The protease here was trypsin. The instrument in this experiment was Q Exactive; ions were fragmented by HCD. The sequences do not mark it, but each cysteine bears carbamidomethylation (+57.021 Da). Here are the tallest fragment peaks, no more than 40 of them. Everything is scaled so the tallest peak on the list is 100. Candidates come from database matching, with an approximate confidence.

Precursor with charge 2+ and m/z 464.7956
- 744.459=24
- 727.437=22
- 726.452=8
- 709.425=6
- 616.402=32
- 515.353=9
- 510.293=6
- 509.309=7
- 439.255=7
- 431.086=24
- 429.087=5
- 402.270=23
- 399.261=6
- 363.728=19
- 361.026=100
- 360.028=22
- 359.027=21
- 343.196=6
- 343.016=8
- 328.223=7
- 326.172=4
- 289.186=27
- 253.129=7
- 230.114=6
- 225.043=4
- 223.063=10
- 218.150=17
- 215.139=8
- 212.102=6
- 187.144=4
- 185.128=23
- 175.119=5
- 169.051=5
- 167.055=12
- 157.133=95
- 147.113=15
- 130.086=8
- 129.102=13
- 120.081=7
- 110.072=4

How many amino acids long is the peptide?
It contains 9 residues.

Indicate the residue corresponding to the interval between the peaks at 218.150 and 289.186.
The match is alanine (A): gap 71.036, residue mass 71.037.

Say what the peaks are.
147.113 (y1) | 218.150 (y2) | 289.186 (y3) | 402.270 (y4) | 515.353 (y5) | 616.402 (y6) | 744.459 (y7) | 185.128 (b2) | 129.102 (y1-H2O) | 130.086 (y1-NH3) | 726.452 (y7-H2O) | 727.437 (y7-NH3) | 363.728 (y7-H2O^2) | 509.309 (b5-H2O) | 510.293 (b5-NH3) | 157.133 (a2) | 187.144 (internal TI-CO) | 212.102 (internal QT-H2O) | 215.139 (internal TI) | 230.114 (internal QT) | 328.223 (internal TIL) | 343.196 (internal LQT) | 399.261 (internal TILA)

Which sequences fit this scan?
1. ALQTILAAK: 99%